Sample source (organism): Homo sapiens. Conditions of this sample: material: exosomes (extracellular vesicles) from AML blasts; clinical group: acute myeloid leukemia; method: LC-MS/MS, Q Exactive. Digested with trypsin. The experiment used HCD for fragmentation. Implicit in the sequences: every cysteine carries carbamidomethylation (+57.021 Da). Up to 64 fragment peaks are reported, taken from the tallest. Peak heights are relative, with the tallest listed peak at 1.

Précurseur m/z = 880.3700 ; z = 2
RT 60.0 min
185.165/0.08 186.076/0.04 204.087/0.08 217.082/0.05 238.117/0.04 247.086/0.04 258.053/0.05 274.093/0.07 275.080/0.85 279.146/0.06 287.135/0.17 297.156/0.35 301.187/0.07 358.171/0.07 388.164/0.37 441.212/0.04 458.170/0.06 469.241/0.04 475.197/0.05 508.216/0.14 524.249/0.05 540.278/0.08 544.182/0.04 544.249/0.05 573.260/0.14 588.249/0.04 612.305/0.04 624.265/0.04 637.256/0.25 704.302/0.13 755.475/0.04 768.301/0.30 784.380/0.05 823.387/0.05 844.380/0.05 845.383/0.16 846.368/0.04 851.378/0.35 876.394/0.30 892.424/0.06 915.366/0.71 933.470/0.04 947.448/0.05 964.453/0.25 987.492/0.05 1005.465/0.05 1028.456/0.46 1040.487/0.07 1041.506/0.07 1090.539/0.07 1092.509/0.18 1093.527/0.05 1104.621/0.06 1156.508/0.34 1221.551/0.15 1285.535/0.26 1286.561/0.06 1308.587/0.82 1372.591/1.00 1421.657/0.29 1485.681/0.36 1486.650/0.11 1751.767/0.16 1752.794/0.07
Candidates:
  NCISEQLFMEM[Oxidation]ADR, probability 90%
Mods: oxidation on M11 | Monoisotopic mass: 1758.7375 Da | Cleavages seen: 9 of 13 | Taxon: Homo sapiens
Assignments:
  217.08 internal SE
  247.09 a_2
  258.05 b_2-17
  275.08 b_2
  388.16 b_3
  458.17 b_4-17
  475.20 b_4
  508.22 y_4
  573.26 y_5-64
  637.26 y_5
  704.30 y_6-64
  768.30 y_6
  845.38 b_7
  915.37 y_7
  964.45 y_8-64
  1028.46 y_8
  1092.51 y_9-64
  1156.51 y_9
  1221.55 y_10-64
  1285.54 y_10
  1308.59 y_11-64
  1372.59 y_11
  1485.68 y_12